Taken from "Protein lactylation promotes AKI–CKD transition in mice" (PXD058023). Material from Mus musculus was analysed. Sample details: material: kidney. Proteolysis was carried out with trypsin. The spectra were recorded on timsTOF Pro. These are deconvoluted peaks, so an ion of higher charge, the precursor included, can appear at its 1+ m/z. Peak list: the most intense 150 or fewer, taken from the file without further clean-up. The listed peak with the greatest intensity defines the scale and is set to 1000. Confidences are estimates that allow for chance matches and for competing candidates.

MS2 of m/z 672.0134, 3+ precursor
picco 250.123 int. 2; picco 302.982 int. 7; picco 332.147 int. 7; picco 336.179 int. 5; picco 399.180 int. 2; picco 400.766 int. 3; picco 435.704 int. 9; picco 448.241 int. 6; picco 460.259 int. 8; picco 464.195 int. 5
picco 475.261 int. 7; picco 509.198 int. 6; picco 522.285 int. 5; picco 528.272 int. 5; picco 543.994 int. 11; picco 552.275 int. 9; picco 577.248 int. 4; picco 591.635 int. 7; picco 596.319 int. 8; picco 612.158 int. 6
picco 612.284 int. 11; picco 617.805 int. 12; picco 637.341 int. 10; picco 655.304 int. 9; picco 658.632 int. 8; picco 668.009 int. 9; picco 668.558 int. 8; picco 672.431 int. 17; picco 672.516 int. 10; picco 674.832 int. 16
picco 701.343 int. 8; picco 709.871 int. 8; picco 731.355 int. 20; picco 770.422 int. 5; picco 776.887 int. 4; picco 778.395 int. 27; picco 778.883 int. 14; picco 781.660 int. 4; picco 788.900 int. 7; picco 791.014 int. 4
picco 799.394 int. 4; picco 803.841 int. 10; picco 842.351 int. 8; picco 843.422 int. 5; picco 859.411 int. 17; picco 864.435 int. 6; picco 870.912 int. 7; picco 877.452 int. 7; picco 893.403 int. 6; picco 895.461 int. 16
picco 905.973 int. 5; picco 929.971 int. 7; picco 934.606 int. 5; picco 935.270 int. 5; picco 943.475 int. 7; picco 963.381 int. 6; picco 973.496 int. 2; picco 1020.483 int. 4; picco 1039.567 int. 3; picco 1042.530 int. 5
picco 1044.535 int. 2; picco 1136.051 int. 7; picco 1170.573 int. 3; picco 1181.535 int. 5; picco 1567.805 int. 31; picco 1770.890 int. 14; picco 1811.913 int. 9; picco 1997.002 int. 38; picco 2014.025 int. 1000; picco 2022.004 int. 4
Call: M[Oxidation]IK[Butyryl]HALDFIQHFNEGK - weak
Ion assignments: b12+ at 1567.805, y13++ at 778.395, y6+ at 731.355, y7+ at 859.411, b7+ at 895.461, y10++ at 617.805, y12-NH3++ at 701.343, y12++ at 709.871, b4+ at 596.319, y14++ at 877.452, b7++ at 448.241, b14++ at 905.973, b8+ at 1042.530